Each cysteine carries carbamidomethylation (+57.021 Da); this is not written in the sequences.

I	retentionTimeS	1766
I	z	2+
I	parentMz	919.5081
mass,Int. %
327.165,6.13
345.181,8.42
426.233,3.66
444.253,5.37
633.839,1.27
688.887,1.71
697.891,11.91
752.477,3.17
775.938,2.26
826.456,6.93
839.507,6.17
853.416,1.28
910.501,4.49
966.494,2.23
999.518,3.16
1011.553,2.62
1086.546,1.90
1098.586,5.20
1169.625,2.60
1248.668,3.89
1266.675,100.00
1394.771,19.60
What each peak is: y7 at 752.477, y8 at 839.507, y10 at 1011.553, y11 at 1098.586, y12 at 1169.625, y13 at 1266.675, y13(2+) at 633.839, y14 at 1394.771, y14(2+) at 697.891, y16(2+) at 775.938, y17(2+) at 826.456, b4 at 345.181, b5 at 444.253, b11 at 999.518, b12 at 1086.546, y13-H2O at 1248.668, y14-H2O(2+) at 688.887, b4-H2O at 327.165, b5-H2O at 426.233, precursor-H2O(2+) at 910.501
Potential peptides:
- SVTGVKPASGDSPLQLGPK, probability 0.99
Formula: C80H136N22O27; Precursor mass error: +3.9 ppm; Backbone bonds with an ion: 10 of 18; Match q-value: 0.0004; Protein: 2-methyl-6-phytyl-1,4-hydroquinone methyltransferase, chloroplastic (VTE3, Q9LY74); Protein's organism: Arabidopsis thaliana; Measured neutral mass: 1837.002 Da; Specificity: one end was not made by the enzyme; Order taken from the database: S1-V2, G10-D11, P13-K19

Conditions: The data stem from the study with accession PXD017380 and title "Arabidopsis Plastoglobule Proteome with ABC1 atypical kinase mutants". Organism: Arabidopsis thaliana. Proteins were digested with trypsin. Recorded on Q Exactive.